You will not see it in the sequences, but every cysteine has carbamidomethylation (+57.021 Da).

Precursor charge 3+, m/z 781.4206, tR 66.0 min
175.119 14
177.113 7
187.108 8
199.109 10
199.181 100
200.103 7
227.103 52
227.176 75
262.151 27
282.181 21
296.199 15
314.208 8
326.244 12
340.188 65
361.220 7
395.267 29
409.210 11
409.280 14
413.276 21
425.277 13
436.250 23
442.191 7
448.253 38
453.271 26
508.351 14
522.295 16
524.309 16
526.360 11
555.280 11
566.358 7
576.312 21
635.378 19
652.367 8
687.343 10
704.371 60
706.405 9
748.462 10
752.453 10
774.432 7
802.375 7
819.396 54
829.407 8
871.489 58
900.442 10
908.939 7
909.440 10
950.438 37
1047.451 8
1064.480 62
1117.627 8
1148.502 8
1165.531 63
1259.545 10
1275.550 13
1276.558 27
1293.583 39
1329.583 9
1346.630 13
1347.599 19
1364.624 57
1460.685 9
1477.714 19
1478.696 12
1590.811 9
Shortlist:
1. LIVSLPELLAQTNMDQQSVSR (99%)
Modified residues: none; Intensity explained: 75%; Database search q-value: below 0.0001; From protein: Chromatin modification-related protein EAF3 (FUG_LOCUS356003, A0A2H3G477); Protein positions: 382-402; Protein's organism: Gibberella zeae; Neutral mass: 2341.240 Da
Annotated peaks: {"y_1": 175.119, "internal-VS": 187.108, "internal-PE-CO": 199.109, "a_2": 199.181, "internal-AQ": 200.103, "internal-PE": 227.103, "b_2": 227.176, "y_2": 262.151, "b_3": 326.244, "internal-LPE": 340.188, "y_3": 361.220, "b_4-H2O": 395.267, "b_4": 413.276, "y_4": 448.253, "internal-LPEL": 453.271, "b_5-H2O": 508.351, "internal-PELLA": 524.309, "b_5": 526.360, "y_5": 576.312, "internal-PELLAQ": 652.367, "y_6-NH3": 687.343, "y_6": 704.371, "b_7": 752.453, "y_7-NH3": 802.375, "y_7": 819.396, "y_16-NH3(2+)": 900.442, "y_8": 950.438, "y_9-NH3": 1047.451, "y_9": 1064.480, "y_10-NH3": 1148.502, "y_10": 1165.531, "y_11-NH3": 1276.558, "y_11": 1293.583, "y_12-NH3": 1347.599, "y_12": 1364.624, "y_13-NH3": 1460.685, "y_13": 1477.714}

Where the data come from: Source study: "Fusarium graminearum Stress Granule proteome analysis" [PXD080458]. The sample material stems from Fusarium graminearum. Conditions of this sample: extract: stress granule-enriched fraction. Digestion: trypsin. Analysis was carried out on Q Exactive.